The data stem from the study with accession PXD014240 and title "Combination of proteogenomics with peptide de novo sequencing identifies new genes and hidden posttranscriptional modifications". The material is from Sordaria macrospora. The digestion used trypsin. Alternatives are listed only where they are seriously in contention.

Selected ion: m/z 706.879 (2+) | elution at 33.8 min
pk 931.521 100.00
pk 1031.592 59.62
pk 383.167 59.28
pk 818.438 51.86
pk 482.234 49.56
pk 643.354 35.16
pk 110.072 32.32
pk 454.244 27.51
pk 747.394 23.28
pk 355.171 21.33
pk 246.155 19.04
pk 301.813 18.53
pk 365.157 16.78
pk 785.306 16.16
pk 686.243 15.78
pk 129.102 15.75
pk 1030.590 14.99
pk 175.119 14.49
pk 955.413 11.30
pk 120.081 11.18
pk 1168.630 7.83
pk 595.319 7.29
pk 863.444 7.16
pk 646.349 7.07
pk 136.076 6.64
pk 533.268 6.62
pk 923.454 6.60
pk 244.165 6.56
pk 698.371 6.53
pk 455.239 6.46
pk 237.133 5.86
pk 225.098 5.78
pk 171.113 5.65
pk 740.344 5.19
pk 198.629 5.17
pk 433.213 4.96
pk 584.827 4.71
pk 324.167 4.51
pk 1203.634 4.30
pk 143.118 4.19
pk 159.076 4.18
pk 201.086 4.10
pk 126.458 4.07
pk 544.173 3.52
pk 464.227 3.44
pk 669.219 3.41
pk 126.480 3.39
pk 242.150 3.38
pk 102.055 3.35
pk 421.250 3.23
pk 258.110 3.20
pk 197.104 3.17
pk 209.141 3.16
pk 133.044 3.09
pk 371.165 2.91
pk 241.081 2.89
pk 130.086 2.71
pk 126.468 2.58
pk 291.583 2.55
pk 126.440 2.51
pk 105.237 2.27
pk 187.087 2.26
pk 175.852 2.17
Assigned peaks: [(175.119, "y1+ +R"), (246.155, "y2+ +A"), (533.268, "y5+ +SAE"), (646.349, "y6+ +L"), (747.394, "y7+ +T"), (818.438, "y8+ +A"), (931.521, "y9+ +L"), (1030.590, "y10+ +V"), (159.076, "b2+ +SA"), (383.167, "b4+ +SH"), (482.234, "b5+ +V"), (595.319, "b6+ +L"), (365.157, "b4-H2O+"), (464.227, "b5-H2O+"), (355.171, "a4+"), (454.244, "a5+"), (698.371, "parent-NH3++"), (197.104, "internal SH-CO"), (201.086, "internal AE"), (209.141, "internal HV-CO"), (225.098, "internal SH"), (237.133, "internal HV"), (324.167, "internal SHV"), (102.055, "E immonium"), (110.072, "H immonium")]
Interpretation: SASHVLATLSAEAR, 0.99
Mods: none; Theoretical neutral mass: 1411.7419 Da; Share of listed intensity explained: 62%; Backbone bonds with an ion: 9 of 13; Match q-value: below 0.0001; From protein: glutamate-5-semialdehyde dehydrogenase (SMACR_08386, A0A8S8ZL34); Taxon: Sordaria macrospora; Order not shown by the fragments: S1-A2, S3-H4, S10-E12